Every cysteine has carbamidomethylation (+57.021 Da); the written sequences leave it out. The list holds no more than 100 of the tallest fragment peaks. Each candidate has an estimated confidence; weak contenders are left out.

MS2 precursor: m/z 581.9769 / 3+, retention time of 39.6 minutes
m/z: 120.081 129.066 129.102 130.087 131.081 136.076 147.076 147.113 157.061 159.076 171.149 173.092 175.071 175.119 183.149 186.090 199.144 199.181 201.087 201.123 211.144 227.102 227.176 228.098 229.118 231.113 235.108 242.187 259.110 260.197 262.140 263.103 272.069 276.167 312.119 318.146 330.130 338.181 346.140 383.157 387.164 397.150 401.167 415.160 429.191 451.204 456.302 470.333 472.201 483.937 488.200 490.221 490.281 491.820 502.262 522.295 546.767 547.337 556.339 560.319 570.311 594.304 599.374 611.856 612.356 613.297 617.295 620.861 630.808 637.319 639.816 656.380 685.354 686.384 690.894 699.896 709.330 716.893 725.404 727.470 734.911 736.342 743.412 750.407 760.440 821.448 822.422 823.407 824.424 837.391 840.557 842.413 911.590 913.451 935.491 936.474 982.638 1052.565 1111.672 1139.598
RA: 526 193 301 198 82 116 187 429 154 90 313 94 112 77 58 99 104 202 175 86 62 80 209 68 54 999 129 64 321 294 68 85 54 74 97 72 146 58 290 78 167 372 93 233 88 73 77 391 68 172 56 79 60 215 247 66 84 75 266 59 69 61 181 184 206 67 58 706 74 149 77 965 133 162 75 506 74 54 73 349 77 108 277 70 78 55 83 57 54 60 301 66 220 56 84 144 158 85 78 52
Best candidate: (pyro)-QFSSAEEAALKEPIIK
Match confidence: 0.99
Elemental formula: C79H126N18O26; Precursor error: -0.1 ppm; Cleavages seen: 13 of 15; Source protein: Methylcrotonoyl-CoA carboxylase beta chain, mitochondrial (Mccc2, Q3ULD5); Residues: 496-511; Neutral mass: 1742.909 Da
Marked peaks:
immonium F	120.081
y(1)-H2O+	129.102
y(1)-NH3+	130.087
int SA-CO	131.081
int SS-CO	147.076
y(1)+	147.113
int SS-H2O	157.061
int SA	159.076
int AE-CO	173.092
int SS	175.071
int PI-CO	183.149
int II-CO	199.181
int AE	201.087
int PI	211.144
int EP	227.102
int II	227.176
a(2)+	231.113
int FS	235.108
y(2)-H2O+	242.187
b(2)+	259.110
y(2)+	260.197
int AEE-H2O	312.119
a(3)+	318.146
int AEE	330.130
b(3)+	346.140
int AEEA	401.167
b(4)-H2O+	415.160
y(8)++	456.302
y(4)+	470.333
y(9)++	491.820
y(10)-H2O++	547.337
y(10)++	556.339
y(5)+	599.374
y(11)-H2O++	611.856
y(11)-H2O++ isotope	612.356
y(11)++	620.861
y(12)++	656.380
y(13)-H2O++	690.894
y(13)++	699.896
y(6)+	727.470
y(14)++	743.412
y(7)+	840.557
y(8)+	911.590
y(9)+	982.638
y(10)+	1111.672

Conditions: The specimen is from Mus musculus. Experimental condition: strain: B16F10; material: cells; genotype: stable expression of TurboID-MFN2; extract: streptavidin pull-down of biotinylated proteins. Digest: trypsin. Acquired on Q Exactive with HCD.